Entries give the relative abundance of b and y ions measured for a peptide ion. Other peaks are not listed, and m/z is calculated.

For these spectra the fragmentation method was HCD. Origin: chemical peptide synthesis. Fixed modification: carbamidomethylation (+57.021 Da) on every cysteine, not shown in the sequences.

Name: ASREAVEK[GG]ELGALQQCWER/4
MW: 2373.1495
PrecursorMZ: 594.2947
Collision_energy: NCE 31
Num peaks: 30
158.092 20 b(3)++
159.076 70 b(2)
175.119 230 y(1)
245.624 20 y(3)++
304.162 220 y(2)
325.639 100 y(4)++
372.188 100 b(7)++
389.669 60 y(5)++
444.220 60 b(4)
453.698 50 y(6)++
490.241 589 y(3)
510.240 30 y(7)++
515.257 230 b(5)
557.778 110 b(9)++
574.269 30 y(9)++
575.636 20 b(15)+++
614.326 799 b(6)
630.811 40 y(10)++
642.831 110 b(11)++
650.271 919 y(4)
678.349 879 b(12)++
734.891 380 b(13)++
743.368 450 b(7)
768.378 50 y(18)+++
778.330 999 y(5)
798.921 789 b(14)++
906.389 240 y(6)
985.506 40 b(8)
1114.549 40 b(9)
1227.633 40 b(10)

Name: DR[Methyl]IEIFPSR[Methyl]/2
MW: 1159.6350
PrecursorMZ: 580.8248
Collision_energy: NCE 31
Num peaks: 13
189.135 150 y(1)
286.151 30 b(2)
373.219 50 y(3)
520.288 80 y(4)
523.311 999 y(8)++
528.278 70 b(4)
633.372 110 y(5)
641.362 50 b(5)
762.414 110 y(6)
788.430 140 b(6)
875.499 130 y(7)
885.483 10 b(7)
972.515 90 b(8)

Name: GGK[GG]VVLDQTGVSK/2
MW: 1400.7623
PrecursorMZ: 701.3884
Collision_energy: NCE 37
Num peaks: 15
115.050 20 b(2)
147.113 80 y(1)
234.145 290 y(2)
333.213 60 y(3)
357.188 999 b(3)
390.235 270 y(4)
456.257 400 b(4)
491.282 250 y(5)
555.325 120 b(5)
619.341 190 y(6)
644.367 20 y(11)++
734.368 310 y(7)
847.452 450 y(8)
946.520 569 y(9)
1045.589 300 y(10)

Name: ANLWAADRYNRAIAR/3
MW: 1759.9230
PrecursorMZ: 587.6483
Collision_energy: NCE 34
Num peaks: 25
175.119 311 y(1)
186.087 999 b(2)
246.156 44 y(2)
293.693 22 y(5)++
299.171 255 b(3)
350.714 22 y(6)++
359.240 44 y(3)
430.277 133 y(4)
432.246 155 y(7)++
485.251 67 b(4)
510.297 522 y(8)++
556.288 33 b(5)
567.810 11 y(9)++
603.329 44 y(10)++
627.325 11 b(6)
638.847 211 y(11)++
666.334 67 b(11)++
731.887 222 y(12)++
742.352 22 b(7)
758.394 100 b(13)++
788.429 78 y(13)++
793.913 67 b(14)++
845.450 22 y(14)++
863.485 11 y(7)
898.453 11 b(8)

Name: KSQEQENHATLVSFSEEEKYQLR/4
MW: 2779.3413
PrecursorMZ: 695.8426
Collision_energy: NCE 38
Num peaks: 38
175.119 553 y(1)
216.134 81 b(2)
288.203 202 y(2)
344.193 27 b(3)
354.214 81 y(5)++
416.262 337 y(3)
418.735 40 y(6)++
473.235 54 b(4)
483.256 40 y(7)++
491.223 310 b(8)++
526.741 243 b(9)++
547.777 40 y(8)++
577.265 351 b(10)++
579.325 999 y(4)
591.293 162 y(9)++
601.294 54 b(5)
633.807 175 b(11)++
664.828 94 y(10)++
683.341 108 b(12)++
684.345 27 y(17)+++
707.420 472 y(5)
708.344 94 y(11)++
726.857 40 b(13)++
727.359 40 y(18)+++
730.337 94 b(6)
757.878 54 y(12)++
836.462 378 y(6)
844.380 243 b(7)
864.944 27 y(14)++
900.462 27 y(15)++
965.505 297 y(7)
981.438 40 b(8)
1052.476 27 b(9)
1094.548 175 y(8)
1181.580 283 y(9)
1266.607 27 b(11)
1328.648 81 y(10)
1415.680 81 y(11)

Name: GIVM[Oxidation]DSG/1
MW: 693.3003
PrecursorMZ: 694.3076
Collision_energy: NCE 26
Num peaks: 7
171.113 40 b(2)
270.181 280 b(3)
417.217 639 b(4)
425.134 999 y(4)
524.202 979 y(5)
532.244 539 b(5)
619.276 719 b(6)

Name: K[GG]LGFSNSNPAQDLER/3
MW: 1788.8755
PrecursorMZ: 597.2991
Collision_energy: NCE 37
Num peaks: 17
175.119 190 y(1)
304.162 30 y(2)
356.229 90 b(2)
413.251 50 b(3)
414.714 220 y(7)++
417.246 290 y(3)
532.273 180 y(4)
560.319 100 b(4)
647.351 100 b(5)
660.331 529 y(5)
731.368 430 y(6)
761.394 80 b(6)
828.421 999 y(7)
848.426 70 b(7)
942.464 50 y(8)
962.469 70 b(8)
1029.496 20 y(9)

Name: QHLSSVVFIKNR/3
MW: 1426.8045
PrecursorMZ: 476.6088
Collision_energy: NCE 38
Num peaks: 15
175.119 380 y(1)
265.674 50 y(4)++
266.125 170 b(2)
289.162 160 y(2)
339.208 130 y(5)++
379.209 190 b(3)
388.742 30 y(6)++
417.257 639 y(3)
525.309 180 y(9)++
530.341 699 y(4)
553.273 30 b(5)
677.409 999 y(5)
776.478 370 y(6)
962.578 30 y(8)
1049.610 40 y(9)